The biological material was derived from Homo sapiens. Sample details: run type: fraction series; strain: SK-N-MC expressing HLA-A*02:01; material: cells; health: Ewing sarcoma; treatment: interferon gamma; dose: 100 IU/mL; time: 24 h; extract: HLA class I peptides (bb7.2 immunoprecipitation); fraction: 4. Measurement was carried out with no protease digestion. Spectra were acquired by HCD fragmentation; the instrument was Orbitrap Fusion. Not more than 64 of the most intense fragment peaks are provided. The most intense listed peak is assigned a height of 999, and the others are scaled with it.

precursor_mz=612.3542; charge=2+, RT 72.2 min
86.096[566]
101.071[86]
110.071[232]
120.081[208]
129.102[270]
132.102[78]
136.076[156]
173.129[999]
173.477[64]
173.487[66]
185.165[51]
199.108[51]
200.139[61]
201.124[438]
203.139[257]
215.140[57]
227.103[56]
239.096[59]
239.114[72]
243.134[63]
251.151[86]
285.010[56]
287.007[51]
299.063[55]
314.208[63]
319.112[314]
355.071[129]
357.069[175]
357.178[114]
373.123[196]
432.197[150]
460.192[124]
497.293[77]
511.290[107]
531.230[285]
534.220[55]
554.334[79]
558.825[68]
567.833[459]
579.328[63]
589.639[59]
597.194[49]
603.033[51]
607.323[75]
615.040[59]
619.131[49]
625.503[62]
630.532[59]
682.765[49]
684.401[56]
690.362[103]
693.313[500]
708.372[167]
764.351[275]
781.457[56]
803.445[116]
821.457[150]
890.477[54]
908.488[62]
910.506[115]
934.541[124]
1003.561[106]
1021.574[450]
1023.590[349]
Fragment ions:
203.139,y_2
554.334,y_5
781.457,y_7
910.506,y_8
1023.590,y_9
201.124,b_2
314.208,b_3
908.488,b_8
1021.574,b_9
511.290,b_9 2+
567.833,b_10 2+
890.477,b_8-H2O
1003.561,b_9-H2O
558.825,b_10-H2O 2+
173.129,a_2
215.140,internal TI
239.114,internal HT
243.134,internal IE
251.151,internal IH
357.178,internal IEN
86.096,immonium L/I
110.071,immonium H
Candidate: TVIENIHTIIA - 99%
Molecular formula: C55H94N14O17
Matched intensity: 50%
Protein's organism: Homo sapiens
Precursor neutral mass: 1222.694 Da